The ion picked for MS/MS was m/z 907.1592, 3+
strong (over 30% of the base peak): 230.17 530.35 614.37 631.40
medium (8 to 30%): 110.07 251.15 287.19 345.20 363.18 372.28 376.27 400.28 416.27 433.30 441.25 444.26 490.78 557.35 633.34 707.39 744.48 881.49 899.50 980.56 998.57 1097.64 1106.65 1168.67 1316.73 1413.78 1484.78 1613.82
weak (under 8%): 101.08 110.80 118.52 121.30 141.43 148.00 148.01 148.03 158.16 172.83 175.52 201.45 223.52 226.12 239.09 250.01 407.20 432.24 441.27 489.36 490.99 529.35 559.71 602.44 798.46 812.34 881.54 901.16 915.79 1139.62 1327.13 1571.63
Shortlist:
1. [+229.1629]-DVLGPSTVVANSDEPQHLTPGK[+229.1629] (0.99)
Modified residues: a TMT 6/10/11-plex tag on the N-terminus and a TMT 6/10/11-plex tag on K22
Calculated monoisotopic mass: 2718.4594 Da
Precursor error: -1.3 ppm
Bonds covered: 17 of 21
Protein match: Oxysterol-binding protein-related protein 8 (Osbpl8, B9EJ86)
Precursor neutral mass: 2718.456 Da
Stretches of unproven order: P5-S6, N11-D13, P15-Q16
Fragment matches:
y1 376.27
y2 433.30
y3 530.35
y4 631.40
y5 744.48
y6 881.54
y6^2+ 441.27
y8 1106.65
b1 345.20
b2 444.26
b3 557.35
b4 614.37
b6 798.46
b7 899.50
b8 998.57
b9 1097.64
b10 1168.67
b13 1484.78
b14 1613.82
b7-18 881.49
b8-18 980.56
a2 416.27
parent-18^3+ 901.16
internal PQ 226.12
internal HL 251.15
internal PQH 363.18
immonium H 110.07
cleaved tag 230.17

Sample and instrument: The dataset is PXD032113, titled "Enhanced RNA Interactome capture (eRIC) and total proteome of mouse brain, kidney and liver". In terms of species, the sample is from Mus musculus. Sample conditions: strain: C57BL/6J; genotype: wild type. Enzyme used for proteolysis: trypsin. Instrument used: Orbitrap Fusion Lumos.